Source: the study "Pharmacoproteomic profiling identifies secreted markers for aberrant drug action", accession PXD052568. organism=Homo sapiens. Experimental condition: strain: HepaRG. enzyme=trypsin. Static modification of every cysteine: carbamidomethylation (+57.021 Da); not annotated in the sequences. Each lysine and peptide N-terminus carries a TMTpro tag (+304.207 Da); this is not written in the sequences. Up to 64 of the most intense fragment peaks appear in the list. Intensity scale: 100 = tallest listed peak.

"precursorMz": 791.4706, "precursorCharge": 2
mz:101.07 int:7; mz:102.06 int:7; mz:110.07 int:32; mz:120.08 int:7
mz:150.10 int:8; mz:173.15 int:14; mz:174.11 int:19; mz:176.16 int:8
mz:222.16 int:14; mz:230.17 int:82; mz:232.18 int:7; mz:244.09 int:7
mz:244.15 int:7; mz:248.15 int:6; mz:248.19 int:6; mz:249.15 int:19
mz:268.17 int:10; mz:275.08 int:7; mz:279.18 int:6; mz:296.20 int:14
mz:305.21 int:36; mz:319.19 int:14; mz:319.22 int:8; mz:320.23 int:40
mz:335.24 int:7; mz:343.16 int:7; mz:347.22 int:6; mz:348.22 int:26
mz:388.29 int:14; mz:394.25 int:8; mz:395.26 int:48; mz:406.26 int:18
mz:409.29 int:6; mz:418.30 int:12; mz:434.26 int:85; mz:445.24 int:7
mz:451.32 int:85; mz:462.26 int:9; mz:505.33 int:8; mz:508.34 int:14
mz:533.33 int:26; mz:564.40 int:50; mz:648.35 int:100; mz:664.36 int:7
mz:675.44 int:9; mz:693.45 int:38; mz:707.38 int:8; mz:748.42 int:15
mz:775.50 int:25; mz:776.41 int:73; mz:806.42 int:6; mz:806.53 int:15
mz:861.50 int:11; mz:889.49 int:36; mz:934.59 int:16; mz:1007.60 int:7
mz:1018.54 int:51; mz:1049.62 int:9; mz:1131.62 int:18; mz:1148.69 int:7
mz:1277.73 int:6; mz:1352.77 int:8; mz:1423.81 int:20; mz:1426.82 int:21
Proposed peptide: EVDQIELK
Assignment confidence: firm, 99%
Formula: C58[13C]14H122N12[15N]4O22
Monoisotopic mass: 1580.9271 Da
Precursor mass error: -0.3 ppm
Explained intensity: 59%
Bond coverage: 7 of 7
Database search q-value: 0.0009
Protein: Exocyst complex component 1 (EXOC1, Q9NV70)
Location: 227-234
Stretches of unproven order: none
Peak annotations: immonium Q (101.07), immonium E (102.06), internal DQ (244.09), whole tag (305.21), internal VDQ (343.16), y(4)-NH3++ (395.26), a(1) (406.26), b(1) (434.26), y(1) (451.32), a(2) (505.33), b(2) (533.33), y(2) (564.40), b(3) (648.35), y(3)-H2O (675.44), y(3) (693.45), a(4) (748.42), b(4) (776.41), y(4) (806.53), a(5) (861.50), b(5) (889.49), y(5) (934.59), b(6) (1018.54), y(6) (1049.62), b(7) (1131.62), y(7) (1148.69)